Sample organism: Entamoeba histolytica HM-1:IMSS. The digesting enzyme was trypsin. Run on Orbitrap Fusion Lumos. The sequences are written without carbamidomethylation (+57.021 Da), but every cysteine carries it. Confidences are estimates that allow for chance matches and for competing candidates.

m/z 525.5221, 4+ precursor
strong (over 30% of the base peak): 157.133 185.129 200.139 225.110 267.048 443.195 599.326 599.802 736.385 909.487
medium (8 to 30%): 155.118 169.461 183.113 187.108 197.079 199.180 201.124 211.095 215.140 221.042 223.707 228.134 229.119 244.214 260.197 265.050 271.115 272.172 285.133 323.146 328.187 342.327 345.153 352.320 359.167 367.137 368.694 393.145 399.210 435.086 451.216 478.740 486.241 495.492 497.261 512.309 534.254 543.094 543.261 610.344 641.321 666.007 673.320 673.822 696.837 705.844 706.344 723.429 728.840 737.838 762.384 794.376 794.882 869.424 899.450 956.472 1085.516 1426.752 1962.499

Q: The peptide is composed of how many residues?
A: 18 residues long.

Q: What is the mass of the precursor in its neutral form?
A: The neutral mass is 2098.059 Da, from (m/z − 1.00728) × 4.

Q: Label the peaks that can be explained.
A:
y3: 399.210
y4: 486.241
y5: 599.326
y6: 736.385
y6++: 368.694
y7: 899.450
y8: 956.472
y8++: 478.740
y9: 1085.516
y9++: 543.261
y10++: 599.802
y11++: 673.320
y12++: 737.838
y13++: 794.376
y15++++: 451.216
b2: 185.129
b5: 512.309
y9-H2O++: 534.254
y11-CH4SO++: 641.321
y12-CH4SO++: 705.844
y12-H2O++: 728.840
y13-CH4SO++: 762.384
a2: 157.133
int LDV: 328.187
y11++ isotope: 673.822
y12-CH4SO++ isotope: 706.344
y13++ isotope: 794.882

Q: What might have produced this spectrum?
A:
  ALLDVIEM[Oxidation]LEGYHLSHSR | 0.99